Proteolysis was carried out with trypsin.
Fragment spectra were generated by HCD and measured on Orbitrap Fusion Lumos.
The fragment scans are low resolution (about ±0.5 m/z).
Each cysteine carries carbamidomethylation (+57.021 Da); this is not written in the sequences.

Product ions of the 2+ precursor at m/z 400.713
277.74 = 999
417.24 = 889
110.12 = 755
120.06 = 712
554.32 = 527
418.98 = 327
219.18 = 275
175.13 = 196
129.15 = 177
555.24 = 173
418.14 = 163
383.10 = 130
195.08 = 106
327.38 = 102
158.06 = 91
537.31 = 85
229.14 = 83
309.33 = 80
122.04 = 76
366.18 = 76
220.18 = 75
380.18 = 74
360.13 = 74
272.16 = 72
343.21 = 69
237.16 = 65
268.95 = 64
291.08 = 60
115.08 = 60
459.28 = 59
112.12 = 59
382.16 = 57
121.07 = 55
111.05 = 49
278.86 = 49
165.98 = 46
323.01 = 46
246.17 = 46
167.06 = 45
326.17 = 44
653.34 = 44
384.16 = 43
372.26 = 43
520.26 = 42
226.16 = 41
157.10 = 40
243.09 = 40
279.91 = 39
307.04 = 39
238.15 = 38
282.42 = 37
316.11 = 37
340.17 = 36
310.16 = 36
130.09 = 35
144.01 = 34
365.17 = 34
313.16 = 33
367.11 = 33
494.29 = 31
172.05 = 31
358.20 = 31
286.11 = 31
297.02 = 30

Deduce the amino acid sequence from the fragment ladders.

Converting the precursor at m/z 400.713 (2+) to neutral mass gives 799.411 Da.

Stepping through the y ions from the C-terminus, beginning from water plus a proton (19.018):
y1 175.13: +156.11 = R
y2 246.17: +71.04 = A
y3 360.13: +113.96 = N
y4 417.24: +57.11 = G
y5 554.32: +137.08 = H
y6 653.34: +99.02 = V
MH+ minus the last y ion: 147.08 = F

The peptide matched here is FVHGNAR; its mass is calculated as 799.409 Da.

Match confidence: very high, 99%
Fragment ions:
* 277.74 = y5++
* 417.24 = y4
* 110.12 = imm. H
* 554.32 = y5
* 219.18 = a2
* 175.13 = y1
* 418.14 = y4 13C
* 327.38 = y6++
* 158.06 = y1-NH3
* 537.31 = b5-H2O or y5-NH3
* 229.14 = b2-H2O or y2-NH3
* 366.18 = b3-H2O
* 360.13 = y3
* 343.21 = y3-NH3
* 246.17 = y2
* 653.34 = y6
* 157.10 = y1-H2O